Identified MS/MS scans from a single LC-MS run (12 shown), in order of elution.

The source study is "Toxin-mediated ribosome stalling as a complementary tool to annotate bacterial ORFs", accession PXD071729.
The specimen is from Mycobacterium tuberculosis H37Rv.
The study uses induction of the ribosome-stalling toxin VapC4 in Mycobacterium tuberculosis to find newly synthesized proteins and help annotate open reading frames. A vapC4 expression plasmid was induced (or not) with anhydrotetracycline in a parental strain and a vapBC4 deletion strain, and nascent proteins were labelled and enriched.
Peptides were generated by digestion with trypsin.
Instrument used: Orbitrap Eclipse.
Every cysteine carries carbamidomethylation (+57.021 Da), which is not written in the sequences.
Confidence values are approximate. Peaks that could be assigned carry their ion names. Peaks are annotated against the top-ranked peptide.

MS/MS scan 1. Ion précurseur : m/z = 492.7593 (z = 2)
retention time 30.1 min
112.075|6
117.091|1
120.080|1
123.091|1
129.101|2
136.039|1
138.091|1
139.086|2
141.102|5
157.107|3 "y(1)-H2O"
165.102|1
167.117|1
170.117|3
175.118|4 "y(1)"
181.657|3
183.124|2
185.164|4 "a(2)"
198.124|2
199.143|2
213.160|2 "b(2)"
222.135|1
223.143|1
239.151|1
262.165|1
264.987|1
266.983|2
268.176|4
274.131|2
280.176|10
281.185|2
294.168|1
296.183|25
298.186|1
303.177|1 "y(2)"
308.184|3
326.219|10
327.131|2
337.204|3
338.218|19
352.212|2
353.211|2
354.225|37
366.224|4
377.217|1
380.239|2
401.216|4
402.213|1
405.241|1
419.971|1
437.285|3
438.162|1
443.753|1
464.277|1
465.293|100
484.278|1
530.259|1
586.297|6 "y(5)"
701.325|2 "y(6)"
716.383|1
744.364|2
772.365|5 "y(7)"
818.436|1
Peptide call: LVADGPEQR
ID confidence: 0.90
Lower-ranked matches: none close
Molecular formula: C41H69N13O15
Explained intensity: 9%
Backbone bonds with an ion: 5 of 8

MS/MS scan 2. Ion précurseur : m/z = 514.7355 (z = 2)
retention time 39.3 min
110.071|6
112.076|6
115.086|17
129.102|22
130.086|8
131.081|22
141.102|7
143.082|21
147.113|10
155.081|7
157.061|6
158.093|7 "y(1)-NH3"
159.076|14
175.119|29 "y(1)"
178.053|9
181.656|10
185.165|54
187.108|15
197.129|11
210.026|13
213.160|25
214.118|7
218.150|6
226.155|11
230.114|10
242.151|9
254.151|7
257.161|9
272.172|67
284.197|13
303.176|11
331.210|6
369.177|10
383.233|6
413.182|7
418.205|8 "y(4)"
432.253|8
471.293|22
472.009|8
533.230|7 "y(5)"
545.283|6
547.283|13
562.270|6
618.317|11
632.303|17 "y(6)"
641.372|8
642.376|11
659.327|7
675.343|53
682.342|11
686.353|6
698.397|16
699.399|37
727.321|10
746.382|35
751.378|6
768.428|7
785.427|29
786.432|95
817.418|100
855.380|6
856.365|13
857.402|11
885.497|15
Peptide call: (-17.03)-QEGVVDEGGR
ID confidence: 0.90
Lower-ranked matches: none close
Molecular formula: C41H65N13O18
Explained intensity: 6%
Backbone bonds with an ion: 4 of 9
Likely interfering peptide: LVAAGASEVGR (2+, m/z 515.29): 213.16 = b(2) | 284.20 = b(3) | 331.21 = y(3) | 547.28 = y(5) | 618.32 = y(6) | 675.34 = y(7) | 746.38 = y(8) | 817.42 = y(9)

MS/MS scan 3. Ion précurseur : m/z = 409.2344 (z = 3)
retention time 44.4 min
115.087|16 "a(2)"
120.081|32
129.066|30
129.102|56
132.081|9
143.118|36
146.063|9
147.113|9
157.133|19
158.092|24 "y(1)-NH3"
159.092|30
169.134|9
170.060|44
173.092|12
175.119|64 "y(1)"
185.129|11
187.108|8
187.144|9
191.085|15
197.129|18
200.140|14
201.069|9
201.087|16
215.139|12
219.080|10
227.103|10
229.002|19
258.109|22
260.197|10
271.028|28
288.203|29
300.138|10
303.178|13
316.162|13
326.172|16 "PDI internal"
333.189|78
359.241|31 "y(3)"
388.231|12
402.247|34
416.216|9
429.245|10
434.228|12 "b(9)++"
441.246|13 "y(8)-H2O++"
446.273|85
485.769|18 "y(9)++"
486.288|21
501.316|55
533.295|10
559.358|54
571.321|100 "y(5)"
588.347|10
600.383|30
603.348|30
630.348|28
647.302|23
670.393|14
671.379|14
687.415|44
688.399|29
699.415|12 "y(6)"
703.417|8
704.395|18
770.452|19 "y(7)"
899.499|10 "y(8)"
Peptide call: AALAEAKPDIAR
ID confidence: 0.99
Lower-ranked matches: none close
Molecular formula: C53H92N16O17
Explained intensity: 22%
Backbone bonds with an ion: 7 of 11

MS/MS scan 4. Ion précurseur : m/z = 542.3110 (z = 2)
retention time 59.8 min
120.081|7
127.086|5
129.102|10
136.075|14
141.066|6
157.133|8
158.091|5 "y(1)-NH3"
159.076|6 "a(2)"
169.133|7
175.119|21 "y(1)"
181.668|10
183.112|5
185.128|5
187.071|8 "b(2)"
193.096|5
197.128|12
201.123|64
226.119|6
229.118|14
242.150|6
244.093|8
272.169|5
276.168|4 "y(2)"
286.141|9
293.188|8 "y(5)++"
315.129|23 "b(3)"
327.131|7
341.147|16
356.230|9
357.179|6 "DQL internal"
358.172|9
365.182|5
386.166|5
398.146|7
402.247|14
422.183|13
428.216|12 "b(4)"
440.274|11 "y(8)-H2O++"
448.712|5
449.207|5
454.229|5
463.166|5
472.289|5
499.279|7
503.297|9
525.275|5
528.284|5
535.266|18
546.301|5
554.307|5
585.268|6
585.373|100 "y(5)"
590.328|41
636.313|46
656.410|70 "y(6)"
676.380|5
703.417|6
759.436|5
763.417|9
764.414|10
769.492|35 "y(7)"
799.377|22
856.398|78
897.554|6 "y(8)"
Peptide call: ADQLAPVITR
ID confidence: 0.99
Lower-ranked matches: none close
Molecular formula: C47H82N14O15
Explained intensity: 35%
Backbone bonds with an ion: 6 of 9
Likely interfering peptide: DLGYTLSCR (2+, m/z 542.76): 229.12 = b(2) | 286.14 = b(3) | 422.18 = y(3) | 535.27 = y(4) | 636.31 = y(5) | 799.38 = y(6) | 856.40 = y(7)

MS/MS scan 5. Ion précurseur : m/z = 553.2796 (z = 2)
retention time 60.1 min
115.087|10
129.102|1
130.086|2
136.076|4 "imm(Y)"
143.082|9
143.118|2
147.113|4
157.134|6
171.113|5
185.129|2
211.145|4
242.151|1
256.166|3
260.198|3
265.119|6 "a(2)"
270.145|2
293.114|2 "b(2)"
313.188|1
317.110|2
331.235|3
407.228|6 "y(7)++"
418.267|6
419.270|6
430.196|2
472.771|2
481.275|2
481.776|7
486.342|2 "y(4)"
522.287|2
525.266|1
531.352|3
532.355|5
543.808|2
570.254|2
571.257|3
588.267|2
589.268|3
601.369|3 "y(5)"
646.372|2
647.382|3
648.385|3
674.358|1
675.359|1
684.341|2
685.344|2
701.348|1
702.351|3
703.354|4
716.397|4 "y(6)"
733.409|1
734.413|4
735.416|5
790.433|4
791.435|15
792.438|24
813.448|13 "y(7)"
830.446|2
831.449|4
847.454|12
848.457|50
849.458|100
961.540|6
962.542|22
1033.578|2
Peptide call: YEPDDVVIR
ID confidence: 0.90
Lower-ranked matches: none close
Molecular formula: C49H76N12O17
Explained intensity: 9%
Backbone bonds with an ion: 4 of 8
Likely interfering peptide: AALGGSDISAIK (2+, m/z 551.81): 143.08 = b(2) | 147.11 = y(1) | 256.17 = b(3) | 260.20 = y(2) | 313.19 = b(4) | 331.24 = y(3) | 418.27 = y(4) | 531.35 = y(5) | 733.41 = y(7) | 790.43 = y(8) | 847.45 = y(9)

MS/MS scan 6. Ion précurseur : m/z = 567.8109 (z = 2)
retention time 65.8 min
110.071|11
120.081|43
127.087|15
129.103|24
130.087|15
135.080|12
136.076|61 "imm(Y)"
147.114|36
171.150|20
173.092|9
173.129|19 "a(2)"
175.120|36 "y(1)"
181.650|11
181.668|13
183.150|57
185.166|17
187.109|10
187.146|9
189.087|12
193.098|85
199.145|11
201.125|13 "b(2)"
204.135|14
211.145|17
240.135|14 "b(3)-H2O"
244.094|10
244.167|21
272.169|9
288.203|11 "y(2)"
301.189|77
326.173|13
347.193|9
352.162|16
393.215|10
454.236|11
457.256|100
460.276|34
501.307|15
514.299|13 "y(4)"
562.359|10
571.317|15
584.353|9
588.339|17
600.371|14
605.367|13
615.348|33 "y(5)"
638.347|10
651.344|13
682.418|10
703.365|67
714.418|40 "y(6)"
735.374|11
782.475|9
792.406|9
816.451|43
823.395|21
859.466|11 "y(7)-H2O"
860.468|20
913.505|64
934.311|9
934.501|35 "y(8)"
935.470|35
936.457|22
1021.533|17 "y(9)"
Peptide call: LSGYVTPELR
ID confidence: 0.99
Lower-ranked matches: none close
Molecular formula: C51H83N13O16
Explained intensity: 20%
Backbone bonds with an ion: 7 of 9

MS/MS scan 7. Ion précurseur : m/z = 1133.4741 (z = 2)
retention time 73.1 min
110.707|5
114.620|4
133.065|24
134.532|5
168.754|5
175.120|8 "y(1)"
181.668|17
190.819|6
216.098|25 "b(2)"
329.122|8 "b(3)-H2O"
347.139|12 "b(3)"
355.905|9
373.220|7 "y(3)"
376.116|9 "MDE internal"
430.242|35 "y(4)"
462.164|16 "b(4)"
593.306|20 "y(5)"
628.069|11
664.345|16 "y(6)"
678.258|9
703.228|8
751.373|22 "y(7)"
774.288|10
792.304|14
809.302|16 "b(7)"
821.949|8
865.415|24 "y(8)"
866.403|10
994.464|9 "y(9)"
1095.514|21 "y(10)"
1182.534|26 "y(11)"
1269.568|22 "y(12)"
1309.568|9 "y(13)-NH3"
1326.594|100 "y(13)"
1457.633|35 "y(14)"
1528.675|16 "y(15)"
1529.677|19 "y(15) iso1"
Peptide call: TNMDEFAMGSSTENSAYGPTR
ID confidence: 0.99
Lower-ranked matches: none close
Molecular formula: C92H140N26O37S2
Explained intensity: 77%
Backbone bonds with an ion: 17 of 20

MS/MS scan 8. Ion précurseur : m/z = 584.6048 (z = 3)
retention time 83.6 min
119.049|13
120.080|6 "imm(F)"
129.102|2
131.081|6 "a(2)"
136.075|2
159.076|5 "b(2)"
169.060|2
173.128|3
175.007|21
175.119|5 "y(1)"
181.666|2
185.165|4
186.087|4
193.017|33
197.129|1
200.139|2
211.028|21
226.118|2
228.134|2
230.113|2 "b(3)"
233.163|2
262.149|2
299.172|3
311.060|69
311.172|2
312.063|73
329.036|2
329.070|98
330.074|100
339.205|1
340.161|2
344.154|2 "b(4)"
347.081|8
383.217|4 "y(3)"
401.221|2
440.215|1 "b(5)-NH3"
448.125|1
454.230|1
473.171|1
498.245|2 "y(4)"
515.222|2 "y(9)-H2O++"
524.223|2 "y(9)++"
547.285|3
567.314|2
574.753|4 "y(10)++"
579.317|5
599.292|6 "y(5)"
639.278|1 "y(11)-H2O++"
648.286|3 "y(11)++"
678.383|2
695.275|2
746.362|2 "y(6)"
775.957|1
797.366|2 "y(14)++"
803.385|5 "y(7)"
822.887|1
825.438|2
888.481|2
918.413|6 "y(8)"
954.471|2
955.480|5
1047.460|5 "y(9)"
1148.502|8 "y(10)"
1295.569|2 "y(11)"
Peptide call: SAANLFTEDGFTDAHR
ID confidence: 0.90
Lower-ranked matches: none close
Molecular formula: C75H110N22O27
Explained intensity: 14%
Backbone bonds with an ion: 13 of 15

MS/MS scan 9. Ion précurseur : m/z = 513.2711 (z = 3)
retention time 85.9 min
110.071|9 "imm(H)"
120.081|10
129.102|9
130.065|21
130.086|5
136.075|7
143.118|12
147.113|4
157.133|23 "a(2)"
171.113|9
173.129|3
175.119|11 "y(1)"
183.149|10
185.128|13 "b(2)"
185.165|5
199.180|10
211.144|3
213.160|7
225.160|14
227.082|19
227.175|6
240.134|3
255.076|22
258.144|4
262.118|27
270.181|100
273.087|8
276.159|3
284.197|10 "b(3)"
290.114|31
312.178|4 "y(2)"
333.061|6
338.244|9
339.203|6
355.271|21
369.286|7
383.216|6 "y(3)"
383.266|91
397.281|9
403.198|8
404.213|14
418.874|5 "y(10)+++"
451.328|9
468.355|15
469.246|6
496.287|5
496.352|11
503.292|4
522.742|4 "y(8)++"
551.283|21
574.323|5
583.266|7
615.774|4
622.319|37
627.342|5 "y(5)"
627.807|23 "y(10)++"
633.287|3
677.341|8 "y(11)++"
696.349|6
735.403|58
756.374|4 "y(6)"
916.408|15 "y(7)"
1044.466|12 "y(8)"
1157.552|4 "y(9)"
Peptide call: AIVPLQCEMLAHR
ID confidence: 0.99
Lower-ranked matches: none close
Molecular formula: C66H112N20O18S2
Explained intensity: 18%
Backbone bonds with an ion: 10 of 12

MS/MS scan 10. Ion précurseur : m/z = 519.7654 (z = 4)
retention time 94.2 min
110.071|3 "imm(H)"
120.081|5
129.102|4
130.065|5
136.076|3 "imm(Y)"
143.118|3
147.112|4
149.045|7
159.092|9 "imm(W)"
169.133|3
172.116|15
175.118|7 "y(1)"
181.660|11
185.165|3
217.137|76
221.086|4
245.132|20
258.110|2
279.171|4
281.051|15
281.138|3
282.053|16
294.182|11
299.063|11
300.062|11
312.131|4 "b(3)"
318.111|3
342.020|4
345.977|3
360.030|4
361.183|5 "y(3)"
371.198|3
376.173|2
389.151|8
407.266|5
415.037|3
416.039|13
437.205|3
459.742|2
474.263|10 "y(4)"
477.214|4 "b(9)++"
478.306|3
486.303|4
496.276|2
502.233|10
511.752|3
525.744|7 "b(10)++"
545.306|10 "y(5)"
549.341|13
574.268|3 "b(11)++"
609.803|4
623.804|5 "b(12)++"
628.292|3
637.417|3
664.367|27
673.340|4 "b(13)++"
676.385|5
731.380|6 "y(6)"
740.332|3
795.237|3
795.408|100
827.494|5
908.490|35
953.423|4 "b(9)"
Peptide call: SSHIGYGHNPPVVWAIADR
ID confidence: 0.90
Lower-ranked matches: none close
Molecular formula: C94H138N28O26
Explained intensity: 14%
Backbone bonds with an ion: 10 of 18
Likely interfering peptide: MLMDAAIFK (2+, m/z 520.27): 147.11 = y(1) | 245.13 = b(2) | 294.18 = y(2) | 376.17 = b(3) | 407.27 = y(3) | 478.31 = y(4) | 549.34 = y(5) | 664.37 = y(6) | 795.41 = y(7) | 908.49 = y(8)

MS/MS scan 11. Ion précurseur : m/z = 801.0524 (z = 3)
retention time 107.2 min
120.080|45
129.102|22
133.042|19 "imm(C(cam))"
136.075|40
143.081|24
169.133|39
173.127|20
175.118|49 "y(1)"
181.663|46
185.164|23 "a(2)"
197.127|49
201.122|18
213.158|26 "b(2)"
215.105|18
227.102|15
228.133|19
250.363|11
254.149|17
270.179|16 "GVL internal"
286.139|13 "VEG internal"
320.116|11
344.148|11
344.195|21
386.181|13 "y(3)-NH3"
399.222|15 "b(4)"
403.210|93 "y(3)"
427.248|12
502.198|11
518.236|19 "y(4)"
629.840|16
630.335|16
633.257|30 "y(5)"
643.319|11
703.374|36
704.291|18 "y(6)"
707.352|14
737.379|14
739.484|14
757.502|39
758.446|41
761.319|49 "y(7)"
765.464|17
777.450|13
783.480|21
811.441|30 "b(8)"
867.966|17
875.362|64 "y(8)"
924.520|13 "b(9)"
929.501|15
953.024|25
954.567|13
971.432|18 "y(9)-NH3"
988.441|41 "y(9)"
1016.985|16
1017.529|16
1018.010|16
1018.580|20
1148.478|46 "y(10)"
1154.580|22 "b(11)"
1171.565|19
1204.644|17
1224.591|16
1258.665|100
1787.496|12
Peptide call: LVEGVLAEIDDVCLNGADDPMR
ID confidence: 0.99
Lower-ranked matches: none close
Molecular formula: C100H165N27O37S2
Explained intensity: 38%
Backbone bonds with an ion: 14 of 21

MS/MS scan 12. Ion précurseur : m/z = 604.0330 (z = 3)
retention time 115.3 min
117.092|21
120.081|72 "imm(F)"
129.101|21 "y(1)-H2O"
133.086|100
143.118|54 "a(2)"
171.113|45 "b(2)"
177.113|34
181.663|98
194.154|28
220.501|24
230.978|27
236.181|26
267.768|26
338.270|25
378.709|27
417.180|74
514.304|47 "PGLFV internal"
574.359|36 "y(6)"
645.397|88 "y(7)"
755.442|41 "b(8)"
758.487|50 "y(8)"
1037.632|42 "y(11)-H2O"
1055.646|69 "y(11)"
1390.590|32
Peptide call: AVAPGLFVPTVIASAVVAK
ID confidence: 0.90
Lower-ranked matches: none close
Molecular formula: C86H144N20O22
Explained intensity: 51%
Backbone bonds with an ion: 5 of 18